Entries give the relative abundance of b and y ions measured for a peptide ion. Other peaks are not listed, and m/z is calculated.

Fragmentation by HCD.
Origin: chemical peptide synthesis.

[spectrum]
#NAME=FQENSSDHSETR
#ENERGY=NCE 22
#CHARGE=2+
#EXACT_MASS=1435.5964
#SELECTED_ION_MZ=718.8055
276.134(437) = b2
276.167(461) = y2
405.177(195) = b3
492.241(138) = y4
516.721(71) = y9^2
581.242(510) = y10^2
606.252(56) = b5
629.300(228) = y5
645.271(209) = y11^2
744.327(82) = y6
808.311(70) = b7
831.359(172) = y7
918.391(193) = y8
945.370(65) = b8
1032.434(373) = y9
1161.444(999) = b10
1161.477(999) = y10

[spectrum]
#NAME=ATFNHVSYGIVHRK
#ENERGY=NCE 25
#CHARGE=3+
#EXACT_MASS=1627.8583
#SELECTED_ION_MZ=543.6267
147.113(45) = y1
173.092(263) = b2
220.640(88) = y3^2
270.174(304) = y4^2
303.214(60) = y2
320.160(10) = b3
326.716(84) = y5^2
355.227(128) = y6^2
434.203(28) = b4
436.759(84) = y7^2
440.273(450) = y3
460.717(7) = b8^2
480.275(128) = y8^2
489.227(91) = b9^2
529.809(244) = y9^2
539.341(671) = y4
545.769(71) = b10^2
571.262(69) = b5
595.304(13) = b11^2
598.338(391) = y10^2
652.425(77) = y5
655.360(405) = y11^2
663.833(27) = b12^2
670.331(65) = b6
709.447(166) = y6
728.894(999) = y12^2
741.884(69) = b13^2
757.363(69) = b7
779.418(137) = y13^2
872.510(47) = y7
920.426(34) = b8
959.542(78) = y8
977.448(278) = b9
1058.611(25) = y9
1090.532(128) = b10
1189.600(15) = b11

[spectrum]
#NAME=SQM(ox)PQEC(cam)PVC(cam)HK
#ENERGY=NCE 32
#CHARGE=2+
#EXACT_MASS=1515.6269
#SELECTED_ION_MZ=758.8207
216.098(473) = b2
284.172(174) = y2
363.133(242) = b3
444.202(141) = y3
577.758(210) = y9^2
640.324(268) = y5
651.275(158) = y10^2
800.354(184) = y6
929.397(164) = y7
1154.508(999) = y9

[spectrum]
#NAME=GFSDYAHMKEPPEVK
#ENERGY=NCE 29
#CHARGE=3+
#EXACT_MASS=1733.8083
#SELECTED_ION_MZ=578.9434
147.113(68) = y1
205.097(144) = b2
246.181(118) = y2
285.168(9) = y5^2
292.129(26) = b3
472.277(23) = y4
547.787(98) = y9^2
569.329(233) = y5
583.305(57) = y10^2
664.837(174) = y11^2
698.372(38) = y6
722.350(151) = y12^2
765.867(999) = y13^2
826.467(54) = y7
957.507(68) = y8
1094.566(12) = y9

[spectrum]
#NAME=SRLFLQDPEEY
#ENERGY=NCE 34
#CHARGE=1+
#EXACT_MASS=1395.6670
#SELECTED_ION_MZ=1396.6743
182.081(7) = y1
244.140(29) = b2
357.224(13) = b3
504.293(12) = b4
537.219(38) = y4
617.377(19) = b5
652.246(10) = y5
745.436(38) = b6
860.462(999) = b7
1086.558(22) = b9
1215.600(17) = b10

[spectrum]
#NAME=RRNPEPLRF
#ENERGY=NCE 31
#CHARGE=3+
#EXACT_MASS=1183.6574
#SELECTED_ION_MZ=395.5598
157.108(138) = b2^2
166.086(100) = y1
214.130(224) = b3^2
262.656(27) = b4^2
266.666(65) = y4^2
313.210(33) = b2
322.187(34) = y2
327.178(428) = b5^2
375.704(131) = b6^2
432.246(153) = b7^2
435.271(31) = y3
532.324(999) = y4
661.367(45) = y5
758.420(161) = y6
872.462(33) = y7